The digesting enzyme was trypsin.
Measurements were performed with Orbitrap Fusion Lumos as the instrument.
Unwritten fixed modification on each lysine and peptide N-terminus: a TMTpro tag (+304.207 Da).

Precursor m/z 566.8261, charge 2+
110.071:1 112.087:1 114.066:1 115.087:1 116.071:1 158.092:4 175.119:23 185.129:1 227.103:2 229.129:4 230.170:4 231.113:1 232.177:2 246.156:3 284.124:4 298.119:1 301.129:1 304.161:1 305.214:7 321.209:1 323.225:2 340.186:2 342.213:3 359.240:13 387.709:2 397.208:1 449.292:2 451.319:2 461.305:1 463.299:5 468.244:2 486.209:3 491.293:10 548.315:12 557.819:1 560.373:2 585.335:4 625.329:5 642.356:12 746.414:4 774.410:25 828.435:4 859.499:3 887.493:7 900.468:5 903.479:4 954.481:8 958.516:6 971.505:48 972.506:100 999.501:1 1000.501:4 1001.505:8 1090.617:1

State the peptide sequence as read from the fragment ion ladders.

In neutral form, the 2+ precursor at m/z 566.8261 has a mass of 1131.638 Da.

y ladder, starting at 19.018 for water plus a proton, read from the C-terminus:
y1 175.119: +156.101 = R
y2 246.156: +71.037 = A
y3 359.240: +113.084 = L/I
y5 585.335: +226.095 = a mass that would fit E + P
y6 642.356: +57.021 = G
Beyond the last y ion, up to the whole peptide (MH+): 490.29 = W with the terminal +304.21

Reading from the N-terminal end, the b series starts at a proton (1.007):
b1 491.293: +490.286 = W with the terminal +304.21
b2 548.315: +57.022 = G
b4 774.410: +226.095 = a mass that would fit E + P
b5 887.493: +113.083 = L/I
The gap from the last b ion to the whole peptide (MH+, less water) is 227.14, which corresponds to a mass that would fit A + R, or L/I + N, or Q + V

Sequence with mass gaps: WG<gap 226.095>LAR. Each L may be isoleucine.

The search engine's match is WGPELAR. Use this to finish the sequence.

226.095: PE, 226.095 by calculation
Calculated mass 1131.636 Da; observed 1131.638 Da.

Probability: 0.98
Explained peaks: y1 175.119, y2 246.156, y3 359.240, y5 585.335, y6 642.356, b1 491.293, b2 548.315, b4 774.410, b5 887.493, y1-NH3 158.092, y2-NH3 229.129, y3-NH3 342.213, y6-NH3 625.329, a1 463.299, a4 746.414, a5 859.499, parent-H2O(2+) 557.819, int(GPE) 284.124, int(PEL) 340.186, int(GPEL) 397.208, imm R-NH3 112.087, whole tag 305.214